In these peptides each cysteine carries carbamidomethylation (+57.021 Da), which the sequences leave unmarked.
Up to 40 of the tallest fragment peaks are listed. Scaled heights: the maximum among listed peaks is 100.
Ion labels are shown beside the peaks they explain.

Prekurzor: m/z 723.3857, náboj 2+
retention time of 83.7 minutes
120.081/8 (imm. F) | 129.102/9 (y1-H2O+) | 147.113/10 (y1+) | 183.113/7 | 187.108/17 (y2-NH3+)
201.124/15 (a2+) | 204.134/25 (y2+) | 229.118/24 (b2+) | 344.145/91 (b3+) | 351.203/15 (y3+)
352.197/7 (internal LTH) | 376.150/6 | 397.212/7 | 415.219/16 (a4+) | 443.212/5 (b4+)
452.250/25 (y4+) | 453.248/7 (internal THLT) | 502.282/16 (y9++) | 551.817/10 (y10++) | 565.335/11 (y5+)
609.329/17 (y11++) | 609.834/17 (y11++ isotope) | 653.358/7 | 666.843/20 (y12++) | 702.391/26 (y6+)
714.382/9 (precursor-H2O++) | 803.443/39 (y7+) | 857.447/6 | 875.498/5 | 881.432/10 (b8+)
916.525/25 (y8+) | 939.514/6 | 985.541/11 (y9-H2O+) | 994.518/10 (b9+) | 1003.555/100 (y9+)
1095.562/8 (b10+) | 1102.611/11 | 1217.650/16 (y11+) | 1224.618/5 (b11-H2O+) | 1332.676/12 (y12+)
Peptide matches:
- LDDVSLTHLTFGK (confidence 99%)
PTMs: none | Calculated monoisotopic mass: 1444.7562 Da | Precursor mass error: +0.5 ppm | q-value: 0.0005 | Observed mass: 1444.757 Da | Peptide ends: one end was not made by the enzyme | Residues the ladder does not order: none

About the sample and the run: This one is from Rattus norvegicus. Experimental condition: material: decellularized polycaprolactone fiber reinforced biotube. The protease used was trypsin. Mass spectrometer: Orbitrap Fusion. Fragmentation method: HCD.